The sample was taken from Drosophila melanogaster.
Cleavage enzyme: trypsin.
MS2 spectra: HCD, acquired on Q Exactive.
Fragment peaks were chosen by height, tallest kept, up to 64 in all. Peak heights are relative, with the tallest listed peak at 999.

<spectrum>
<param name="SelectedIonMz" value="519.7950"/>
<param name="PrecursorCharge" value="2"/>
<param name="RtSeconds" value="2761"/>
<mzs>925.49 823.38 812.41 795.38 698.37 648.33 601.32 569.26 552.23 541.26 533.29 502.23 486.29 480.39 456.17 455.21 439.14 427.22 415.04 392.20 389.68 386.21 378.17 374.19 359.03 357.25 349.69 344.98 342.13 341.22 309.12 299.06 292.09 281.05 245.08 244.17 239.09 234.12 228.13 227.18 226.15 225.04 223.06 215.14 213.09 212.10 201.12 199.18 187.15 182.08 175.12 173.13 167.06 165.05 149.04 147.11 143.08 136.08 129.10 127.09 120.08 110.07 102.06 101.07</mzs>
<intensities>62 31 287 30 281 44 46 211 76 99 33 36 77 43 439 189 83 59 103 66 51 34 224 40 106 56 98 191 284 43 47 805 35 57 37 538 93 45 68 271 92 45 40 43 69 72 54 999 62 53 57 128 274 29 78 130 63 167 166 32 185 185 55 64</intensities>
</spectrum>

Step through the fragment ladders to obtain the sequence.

The precursor appears at m/z 519.7950 with charge 2+; its neutral mass is 1037.575 Da.

y series (read from the C-terminus; start 19.018, water plus a proton):
y1 147.11: +128.09 = K
y2 244.17: +97.06 = P
y3 357.25: +113.08 = L/I
y4 486.29: +129.04 = E
y5 601.32: +115.03 = D
y6 698.37: +97.05 = P
y7 812.41: +114.04 = N
y8 925.49: +113.08 = L/I
From the last y ion to the whole peptide (MH+): 113.09 = L/I

b ladder as read from the N-terminus, with a proton (1.007) as the base:
b2 227.18: +226.17 = maybe L/I + L/I
b3 341.22: +114.04 = N

Calculated mass 1037.576 Da; matched peptide IINPDEIPK. The mass differences alone cannot distinguish L from I.

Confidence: 99%
Identified fragments:
147.11: y1
244.17: y2
357.25: y3
486.29: y4
601.32: y5
698.37: y6
349.69: y6 2+
812.41: y7
925.49: y8
227.18: b2
341.22: b3
129.10: y1-H2O
226.15: y2-H2O
795.38: y7-NH3
199.18: a2
342.13: internal PDE
455.21: internal PDEI
456.17: internal NPDE
102.06: imm E